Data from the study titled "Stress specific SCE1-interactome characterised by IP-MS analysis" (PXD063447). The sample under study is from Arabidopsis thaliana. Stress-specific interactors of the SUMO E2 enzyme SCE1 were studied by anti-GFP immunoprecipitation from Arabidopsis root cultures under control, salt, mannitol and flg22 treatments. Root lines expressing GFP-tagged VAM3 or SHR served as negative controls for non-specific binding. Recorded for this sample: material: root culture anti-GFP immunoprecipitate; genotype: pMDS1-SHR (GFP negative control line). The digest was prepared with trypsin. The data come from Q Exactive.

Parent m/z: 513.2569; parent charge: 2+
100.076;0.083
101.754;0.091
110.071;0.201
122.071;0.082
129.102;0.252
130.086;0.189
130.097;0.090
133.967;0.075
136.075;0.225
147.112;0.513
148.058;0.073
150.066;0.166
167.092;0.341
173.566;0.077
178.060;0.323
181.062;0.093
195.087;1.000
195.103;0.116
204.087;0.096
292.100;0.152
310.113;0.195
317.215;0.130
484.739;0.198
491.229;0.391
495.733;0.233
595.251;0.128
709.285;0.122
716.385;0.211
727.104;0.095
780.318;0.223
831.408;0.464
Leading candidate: GHDGEVNAVK
Probability: 90%
PTMs: none
Theoretical neutral mass: 1024.4938 Da
Cleavages seen: 7 of 9
Residues the ladder does not order: G4-V6
Peak labels: b2 195.09, y1 147.11, y8 831.41, a2 167.09, y1-18 129.10, b8 780.32, y7 716.39, immonium H 110.07, y9(2+) 484.74, b3 310.11, y1-17 130.09, b3-18 292.10, y3 317.22, b6 595.25, b7 709.29